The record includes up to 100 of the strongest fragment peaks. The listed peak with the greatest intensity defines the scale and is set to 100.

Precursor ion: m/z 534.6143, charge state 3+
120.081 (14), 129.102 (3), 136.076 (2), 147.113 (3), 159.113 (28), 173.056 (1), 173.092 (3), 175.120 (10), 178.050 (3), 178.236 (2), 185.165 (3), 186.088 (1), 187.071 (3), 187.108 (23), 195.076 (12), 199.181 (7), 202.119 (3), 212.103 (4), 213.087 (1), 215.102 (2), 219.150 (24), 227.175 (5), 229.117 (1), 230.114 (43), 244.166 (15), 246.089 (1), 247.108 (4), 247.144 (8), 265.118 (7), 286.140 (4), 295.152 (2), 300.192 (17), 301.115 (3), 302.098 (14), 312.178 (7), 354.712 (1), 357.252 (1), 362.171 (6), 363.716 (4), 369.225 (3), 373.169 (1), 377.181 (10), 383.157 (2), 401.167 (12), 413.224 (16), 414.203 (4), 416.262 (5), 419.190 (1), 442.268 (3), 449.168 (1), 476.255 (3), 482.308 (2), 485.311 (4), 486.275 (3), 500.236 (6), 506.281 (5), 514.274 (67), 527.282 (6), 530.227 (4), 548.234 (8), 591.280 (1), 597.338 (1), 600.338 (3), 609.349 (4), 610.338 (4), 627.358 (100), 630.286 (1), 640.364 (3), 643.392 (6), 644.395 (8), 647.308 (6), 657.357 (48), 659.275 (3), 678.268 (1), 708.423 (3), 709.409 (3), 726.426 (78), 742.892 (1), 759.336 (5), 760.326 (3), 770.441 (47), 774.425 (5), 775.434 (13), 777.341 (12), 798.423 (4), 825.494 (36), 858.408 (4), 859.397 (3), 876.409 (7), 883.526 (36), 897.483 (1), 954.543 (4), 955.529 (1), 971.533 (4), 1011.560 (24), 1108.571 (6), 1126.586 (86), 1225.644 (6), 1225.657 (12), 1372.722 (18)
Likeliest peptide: TQFVDGEVVLTTHR
Confidence in the match: 99%
PTMs: none
Calculated monoisotopic mass: 1600.8209 Da
From protein: Vacuolar protein-sorting-associated protein 36 (LOC113508447, A0A7E5X299)
Position in protein: 33-46
Organism: Trichoplusia ni
Precursor neutral mass: 1600.821 Da
Peak assignments:
120.081	F immonium
173.056	internal DG
175.120	y1
187.071	internal GE
187.108	internal VD-CO
202.119	a2
212.103	b2-H2O
213.087	b2-NH3
215.102	internal VD
219.150	internal FV-CO
229.117	internal EV
230.114	b2
247.144	internal FV
286.140	internal GEV
295.152	y2-NH3
302.098	internal DGE
312.178	y2
354.712	y6-H2O 2+
362.171	internal FVD
363.716	y6 2+
377.181	b3
401.167	internal VDGE
413.224	y3
419.190	internal FVDG
476.255	b4
506.281	y9 2+
514.274	y4
591.280	b5
609.349	y5-H2O
610.338	y5-NH3
627.358	y5
630.286	b6-H2O
708.423	y6-H2O
726.426	y6
759.336	b7-H2O
777.341	b7
825.494	y7
858.408	b8-H2O
876.409	b8
954.543	y8
1011.560	y9
1108.571	y10-H2O
1126.586	y10
1225.657	y11
1372.722	y12

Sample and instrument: The study covers Spodoptera frugiperda and Trichoplusia ni. The sample: strain: High Five; material: cells; extract: tryptic peptides, high pH reversed-phase prefractionated; method: MaxQuant Andromeda peak list, HCD FTMS. Enzymatic digestion was performed using trypsin. Note that fragments of known charge are reported as if singly charged.